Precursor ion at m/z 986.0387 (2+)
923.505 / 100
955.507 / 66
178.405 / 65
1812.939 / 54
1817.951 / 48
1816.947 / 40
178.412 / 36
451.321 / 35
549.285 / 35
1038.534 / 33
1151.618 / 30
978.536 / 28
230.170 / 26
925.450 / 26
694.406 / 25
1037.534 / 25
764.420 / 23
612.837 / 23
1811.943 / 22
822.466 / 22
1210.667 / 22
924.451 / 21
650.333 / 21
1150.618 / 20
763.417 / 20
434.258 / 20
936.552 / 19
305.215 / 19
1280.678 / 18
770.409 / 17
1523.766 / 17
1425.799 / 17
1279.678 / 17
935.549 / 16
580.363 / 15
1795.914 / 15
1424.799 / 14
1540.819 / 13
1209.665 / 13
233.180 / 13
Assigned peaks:
451.321  y1
549.285  b2
694.406  y3
822.466  y4
650.333  b3
763.417  b4
434.258  b1
936.552  y5 M+1
305.215  intact tag
935.549  y5
580.363  y2
Suggested sequence: (+304.21)-EDTIC(+57.02)LLQNEK(+304.21) (prob. 0.99)
Modifications: a TMTpro tag on the N-terminus, carbamidomethylation on C5 and a TMTpro tag on K11; Error: -0.6 ppm; Explained intensity: 22%; Bonds covered: 9 of 10; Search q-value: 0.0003; From protein: Golgin subfamily A member 3 (GOLGA3, Q08378); Taxon: Homo sapiens; Residues the ladder does not order: C5-L6

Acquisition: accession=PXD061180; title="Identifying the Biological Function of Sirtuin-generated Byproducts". Sample organism: Homo sapiens. Conditions of this sample: strain: HCT116; material: cell lysate; extract: soluble fraction after 48-58 °C heat gradient; multiplexed treatments: water control, O-acetyl-ADP-ribose, ADP-ribose, nicotinamide, NAD, AMP (1 mM each). Protease for the digest: trypsin. The spectra come from Orbitrap Fusion Lumos, and fragmentation was by HCD.